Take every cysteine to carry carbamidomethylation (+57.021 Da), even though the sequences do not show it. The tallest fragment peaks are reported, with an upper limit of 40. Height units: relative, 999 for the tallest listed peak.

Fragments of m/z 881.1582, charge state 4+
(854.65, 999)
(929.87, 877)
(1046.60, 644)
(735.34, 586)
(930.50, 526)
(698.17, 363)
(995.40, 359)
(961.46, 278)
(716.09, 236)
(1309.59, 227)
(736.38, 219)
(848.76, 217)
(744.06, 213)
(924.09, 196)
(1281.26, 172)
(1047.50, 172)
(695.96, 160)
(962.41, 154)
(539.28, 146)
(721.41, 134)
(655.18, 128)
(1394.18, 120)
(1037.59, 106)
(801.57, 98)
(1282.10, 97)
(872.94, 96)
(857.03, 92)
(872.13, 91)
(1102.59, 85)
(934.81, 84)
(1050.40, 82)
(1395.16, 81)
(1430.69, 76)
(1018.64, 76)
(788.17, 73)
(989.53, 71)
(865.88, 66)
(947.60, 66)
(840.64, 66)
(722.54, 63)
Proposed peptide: GRDPIPVPEPEDQPTYEDPDETDHAPAPPPSR (confidence 0.90)
Chemical formula: C152H225N41O56; Error: +0.5 ppm; Bond coverage: 9 of 31; Precursor neutral mass: 3520.604 Da
Annotated peaks: 539.28 -> b5, 698.17 -> y19³⁺, 716.09 -> b13²⁺, 721.41 -> y7, 722.54 -> y7 isotope, 735.34 -> b7, 736.38 -> b7 isotope, 744.06 -> y14²⁺, 801.57 -> y15²⁺, 854.65 -> y23³⁺, 857.03 -> y16-H2O²⁺, 865.88 -> y16²⁺, 929.87 -> y25³⁺, 947.60 -> y17²⁺, 961.46 -> b9, 962.41 -> b9 isotope, 995.40 -> y27³⁺, 1018.64 -> b18²⁺, 1037.59 -> y19-H2O²⁺, 1046.60 -> y19²⁺, 1281.26 -> y23²⁺, 1394.18 -> y25²⁺, 1430.69 -> b13

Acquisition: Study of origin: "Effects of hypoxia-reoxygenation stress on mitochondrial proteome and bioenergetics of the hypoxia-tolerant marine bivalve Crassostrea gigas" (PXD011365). The sample was prepared from Magallana gigas. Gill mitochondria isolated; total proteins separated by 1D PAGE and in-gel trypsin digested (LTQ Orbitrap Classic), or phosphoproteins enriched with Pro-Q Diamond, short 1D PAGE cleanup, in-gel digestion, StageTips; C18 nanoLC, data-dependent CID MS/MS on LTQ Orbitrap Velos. Experimental condition: material: gill mitochondria; extract: phosphoprotein-enriched mitochondrial proteins. Digest: trypsin. Fragment masses are of low resolution, good to about 0.5 m/z.